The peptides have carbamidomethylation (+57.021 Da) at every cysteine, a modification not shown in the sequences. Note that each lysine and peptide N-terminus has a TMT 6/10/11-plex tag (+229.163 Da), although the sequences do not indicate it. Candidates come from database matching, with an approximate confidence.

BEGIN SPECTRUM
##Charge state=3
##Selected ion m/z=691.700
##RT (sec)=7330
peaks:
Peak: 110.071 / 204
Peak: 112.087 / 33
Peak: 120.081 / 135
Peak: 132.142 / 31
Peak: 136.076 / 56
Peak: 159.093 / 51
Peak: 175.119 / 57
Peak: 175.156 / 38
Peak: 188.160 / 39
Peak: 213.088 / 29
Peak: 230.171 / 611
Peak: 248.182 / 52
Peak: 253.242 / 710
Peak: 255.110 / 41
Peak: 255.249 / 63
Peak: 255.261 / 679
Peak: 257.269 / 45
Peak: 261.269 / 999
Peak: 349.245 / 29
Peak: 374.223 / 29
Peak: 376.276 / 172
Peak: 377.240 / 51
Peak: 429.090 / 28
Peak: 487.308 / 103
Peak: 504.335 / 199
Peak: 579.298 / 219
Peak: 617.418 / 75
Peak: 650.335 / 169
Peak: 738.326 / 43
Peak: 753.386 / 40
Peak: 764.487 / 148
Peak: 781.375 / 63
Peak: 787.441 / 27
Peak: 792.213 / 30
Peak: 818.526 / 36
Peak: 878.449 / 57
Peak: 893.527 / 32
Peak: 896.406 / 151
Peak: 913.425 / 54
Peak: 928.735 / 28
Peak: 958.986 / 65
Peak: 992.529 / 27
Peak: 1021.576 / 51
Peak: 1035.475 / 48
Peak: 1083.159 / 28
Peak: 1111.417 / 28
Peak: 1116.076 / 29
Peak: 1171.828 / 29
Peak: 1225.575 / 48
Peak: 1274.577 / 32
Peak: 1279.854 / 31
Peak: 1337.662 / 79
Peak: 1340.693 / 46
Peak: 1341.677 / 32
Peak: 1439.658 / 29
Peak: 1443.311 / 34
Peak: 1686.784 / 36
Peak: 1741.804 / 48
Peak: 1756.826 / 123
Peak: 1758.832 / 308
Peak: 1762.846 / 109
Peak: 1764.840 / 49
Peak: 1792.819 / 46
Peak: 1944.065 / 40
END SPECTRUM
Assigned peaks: y1 +K (376.276); y2 +Q (504.335); y3 +I (617.418); y4 +F (764.487); y5 +E (893.527); b1 +F (377.240); b3 +SD (579.298); b4 +A (650.335); b5 +M (781.375); b6 +D (896.406); y2-NH3 (487.308); b7-NH3 (1035.475); b10-NH3 (1439.658); a1 (349.245); a5 (753.386); imm(R-NH3) (112.087); imm(F) (120.081); cleaved tag (230.171)
Proposed sequence: FSDAMDRQEFIQK
Confidence: very high
Close rivals: none
PTMs: only the fixed ones; Molecular formula: C86[13C]8H147N21[15N]2O27S; Calculated mass: 2072.0767 Da; Explained intensity: 33%; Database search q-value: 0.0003; Source protein: NAD(P)H oxidase (H2O2-forming) (MGAL_10B003361, A0A8B6EV54); Protein positions: 779-791; Precursor neutral mass: 2072.078 Da

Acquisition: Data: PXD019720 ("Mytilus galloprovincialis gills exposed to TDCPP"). Sample source (organism): Mytilus galloprovincialis. Protein digestion was performed with trypsin. Note that the instrument was LTQ Orbitrap Elite.